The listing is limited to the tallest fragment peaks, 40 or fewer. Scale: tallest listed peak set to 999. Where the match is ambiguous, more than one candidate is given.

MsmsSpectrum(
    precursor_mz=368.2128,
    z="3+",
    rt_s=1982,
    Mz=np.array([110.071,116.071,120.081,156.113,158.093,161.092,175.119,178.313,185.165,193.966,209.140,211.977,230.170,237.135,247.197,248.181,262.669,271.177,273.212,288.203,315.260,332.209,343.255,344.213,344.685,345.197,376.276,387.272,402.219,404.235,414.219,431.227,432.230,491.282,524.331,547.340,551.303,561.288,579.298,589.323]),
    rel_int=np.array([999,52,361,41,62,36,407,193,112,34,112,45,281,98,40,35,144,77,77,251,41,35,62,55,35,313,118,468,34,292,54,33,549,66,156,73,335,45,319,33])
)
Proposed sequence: (tmt)-DSFHVIR 0.99
Mods: a TMT 6/10/11-plex tag on the N-terminus; Calculated mass: 1101.6134 Da; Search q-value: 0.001; Precursor neutral mass: 1101.617 Da
Ion assignments: [(110.071, "imm. H"), (120.081, "imm. F"), (158.093, "y1-NH3"), (175.119, "y1"), (209.140, "int HV-CO"), (230.170, "intact tag"), (237.135, "int HV"), (262.669, "y4^2"), (271.177, "y2-NH3"), (288.203, "y2"), (345.197, "b1"), (387.272, "y3"), (404.235, "a2"), (414.219, "b2-H2O"), (432.230, "b2"), (524.331, "y4"), (551.303, "a3"), (561.288, "b3-H2O"), (579.298, "b3")]

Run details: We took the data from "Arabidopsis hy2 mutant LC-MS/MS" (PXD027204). Sample species: Arabidopsis thaliana. Sample details: strain: Col-4; material: seedlings; genotype: wild type; medium: half-strength Murashige and Skoog, 1% sucrose, agar; fraction: 5. Cleaved with trypsin. For these measurements the instrument was Orbitrap Fusion Lumos and fragmentation was done by HCD.